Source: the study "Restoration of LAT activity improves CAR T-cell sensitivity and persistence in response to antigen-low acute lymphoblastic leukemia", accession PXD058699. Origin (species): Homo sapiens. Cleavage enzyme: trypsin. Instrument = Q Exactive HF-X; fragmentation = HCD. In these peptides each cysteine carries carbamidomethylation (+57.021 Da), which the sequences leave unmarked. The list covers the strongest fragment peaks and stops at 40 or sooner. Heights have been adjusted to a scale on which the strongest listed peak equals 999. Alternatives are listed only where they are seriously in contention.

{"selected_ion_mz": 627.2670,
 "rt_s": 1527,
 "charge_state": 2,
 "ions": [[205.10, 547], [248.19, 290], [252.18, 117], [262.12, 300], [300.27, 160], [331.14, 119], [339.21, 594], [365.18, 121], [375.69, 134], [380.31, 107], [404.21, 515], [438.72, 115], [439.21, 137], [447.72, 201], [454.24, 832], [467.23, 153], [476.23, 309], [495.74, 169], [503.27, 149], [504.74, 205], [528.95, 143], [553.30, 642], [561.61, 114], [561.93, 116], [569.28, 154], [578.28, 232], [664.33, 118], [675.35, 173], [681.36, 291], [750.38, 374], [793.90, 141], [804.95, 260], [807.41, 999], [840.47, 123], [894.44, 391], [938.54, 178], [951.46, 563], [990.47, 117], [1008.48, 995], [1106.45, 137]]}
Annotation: y2 +AR[+6.0201] 252.18 | y3 +S 339.21 | y4 +D 454.24 | y5 +V 553.30 | y6 +Q 681.36 | y11 1106.45 | b2 +FG 205.10 | b3 +G 262.12 | y6-NH3 664.33 | y7-H3PO4 750.38 | y7-H3PO4(2+) 375.69 | y8-H3PO4 807.41 | y8-H3PO4(2+) 404.21 | y9-H3PO4 894.44 | y9-H3PO4(2+) 447.72 | y10-H3PO4 951.46 | y10-H3PO4(2+) 476.23 | y11-H3PO4 1008.48 | y11-H3PO4(2+) 504.74 | b4-H2O 331.14 | p-H3PO4(2+) 578.28
First choice: FGGSGS[+79.9663]QVDSAR[+6.0201]
Confidence: 99%
PTMs: phosphorylation on S6 and a heavy SILAC label on R12 | Chemical formula: C41[13C]6H75N16O22P | Calculated mass: 1252.5181 Da | Precursor error: +1.1 ppm | From protein: 26S proteasome non-ATPase regulatory subunit 2 (PSMD2, Q13200) | Protein's organism: Homo sapiens | Neutral mass: 1252.519 Da | Order not fixed by the main ion series: S4-S6, A11-R12